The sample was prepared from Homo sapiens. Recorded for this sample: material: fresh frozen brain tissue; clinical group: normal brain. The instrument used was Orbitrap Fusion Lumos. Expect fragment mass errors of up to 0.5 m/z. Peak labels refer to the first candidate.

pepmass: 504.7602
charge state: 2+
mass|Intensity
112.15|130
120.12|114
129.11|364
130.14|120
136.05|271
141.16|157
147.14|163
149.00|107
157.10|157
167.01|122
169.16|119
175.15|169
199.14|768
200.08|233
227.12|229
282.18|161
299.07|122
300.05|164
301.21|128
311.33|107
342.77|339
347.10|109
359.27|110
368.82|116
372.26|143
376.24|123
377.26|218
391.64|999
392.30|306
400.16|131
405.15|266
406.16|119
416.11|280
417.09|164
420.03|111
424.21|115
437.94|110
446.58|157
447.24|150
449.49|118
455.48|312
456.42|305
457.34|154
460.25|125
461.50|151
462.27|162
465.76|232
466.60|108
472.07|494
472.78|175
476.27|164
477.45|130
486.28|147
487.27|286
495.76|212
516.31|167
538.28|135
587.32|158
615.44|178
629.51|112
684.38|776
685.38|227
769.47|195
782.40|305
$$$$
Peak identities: y1 at 175.15 | y6 at 782.40 | y6(2+) at 391.64 | b2 at 227.12 | y1-H2O at 157.10 | y4-H3PO4 at 486.28 | y5-H3PO4 at 587.32 | y6-H3PO4 at 684.38 | y6-H3PO4(2+) at 342.77 | a2 at 199.14 | precursor-H3PO4(2+) at 455.48 | precursor-H2O(2+) at 495.76
Likeliest peptide: LLPTVET[Phospho]R (uncertain) or LLPT[Phospho]VETR (uncertain)
Same sequence; the site is what is uncertain.